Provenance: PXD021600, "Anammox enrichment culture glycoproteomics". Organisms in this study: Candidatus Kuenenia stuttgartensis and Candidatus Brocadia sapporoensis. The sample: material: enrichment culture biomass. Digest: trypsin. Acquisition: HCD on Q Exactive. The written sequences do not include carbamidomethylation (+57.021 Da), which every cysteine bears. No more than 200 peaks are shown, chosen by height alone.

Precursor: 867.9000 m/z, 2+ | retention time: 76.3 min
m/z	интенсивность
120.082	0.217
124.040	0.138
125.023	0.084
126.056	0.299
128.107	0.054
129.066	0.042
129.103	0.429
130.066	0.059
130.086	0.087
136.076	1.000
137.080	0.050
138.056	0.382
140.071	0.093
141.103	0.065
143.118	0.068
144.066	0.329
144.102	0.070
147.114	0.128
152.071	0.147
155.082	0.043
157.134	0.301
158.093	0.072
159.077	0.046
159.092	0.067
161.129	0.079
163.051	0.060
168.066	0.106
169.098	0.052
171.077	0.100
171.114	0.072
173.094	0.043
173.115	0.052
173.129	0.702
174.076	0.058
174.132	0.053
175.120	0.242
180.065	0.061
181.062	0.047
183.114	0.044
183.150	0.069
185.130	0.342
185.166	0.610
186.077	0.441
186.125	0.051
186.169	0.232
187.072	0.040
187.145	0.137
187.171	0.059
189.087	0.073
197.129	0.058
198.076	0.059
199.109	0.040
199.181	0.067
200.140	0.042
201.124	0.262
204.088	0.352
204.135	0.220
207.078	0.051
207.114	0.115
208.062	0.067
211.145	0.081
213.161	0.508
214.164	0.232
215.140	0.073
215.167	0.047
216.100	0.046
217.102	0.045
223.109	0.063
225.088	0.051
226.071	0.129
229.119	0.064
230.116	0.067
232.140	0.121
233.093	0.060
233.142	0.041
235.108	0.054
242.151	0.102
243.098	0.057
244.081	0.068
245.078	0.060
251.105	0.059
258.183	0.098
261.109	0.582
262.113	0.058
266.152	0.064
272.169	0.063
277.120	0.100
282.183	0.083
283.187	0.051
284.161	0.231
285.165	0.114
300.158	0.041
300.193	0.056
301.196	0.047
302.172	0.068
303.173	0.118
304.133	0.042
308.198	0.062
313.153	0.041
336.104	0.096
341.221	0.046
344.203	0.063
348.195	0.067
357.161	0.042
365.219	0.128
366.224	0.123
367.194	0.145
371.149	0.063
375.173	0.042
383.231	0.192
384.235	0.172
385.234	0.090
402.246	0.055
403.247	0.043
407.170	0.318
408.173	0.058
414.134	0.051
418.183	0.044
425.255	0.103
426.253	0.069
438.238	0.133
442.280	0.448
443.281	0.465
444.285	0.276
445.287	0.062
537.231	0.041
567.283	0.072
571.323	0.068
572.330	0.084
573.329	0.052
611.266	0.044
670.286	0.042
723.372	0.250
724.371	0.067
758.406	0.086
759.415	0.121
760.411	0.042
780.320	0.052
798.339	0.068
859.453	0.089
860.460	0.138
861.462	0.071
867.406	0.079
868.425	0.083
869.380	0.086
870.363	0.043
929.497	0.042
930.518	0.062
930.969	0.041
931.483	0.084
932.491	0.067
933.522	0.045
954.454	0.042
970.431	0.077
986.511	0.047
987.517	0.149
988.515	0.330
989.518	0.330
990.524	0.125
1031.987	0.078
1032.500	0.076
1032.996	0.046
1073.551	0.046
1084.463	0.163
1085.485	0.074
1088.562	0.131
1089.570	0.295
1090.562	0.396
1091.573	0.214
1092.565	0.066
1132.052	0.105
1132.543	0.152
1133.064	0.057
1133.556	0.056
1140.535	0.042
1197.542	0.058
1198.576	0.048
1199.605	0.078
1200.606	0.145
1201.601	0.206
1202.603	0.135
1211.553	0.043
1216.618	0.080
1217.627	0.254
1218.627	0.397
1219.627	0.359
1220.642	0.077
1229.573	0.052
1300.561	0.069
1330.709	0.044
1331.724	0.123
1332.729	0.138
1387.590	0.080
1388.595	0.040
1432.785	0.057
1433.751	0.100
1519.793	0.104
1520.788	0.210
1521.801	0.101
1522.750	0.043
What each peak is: no assignments
Possible sequences: no peptide assigned
Measured neutral mass: 1733.785 Da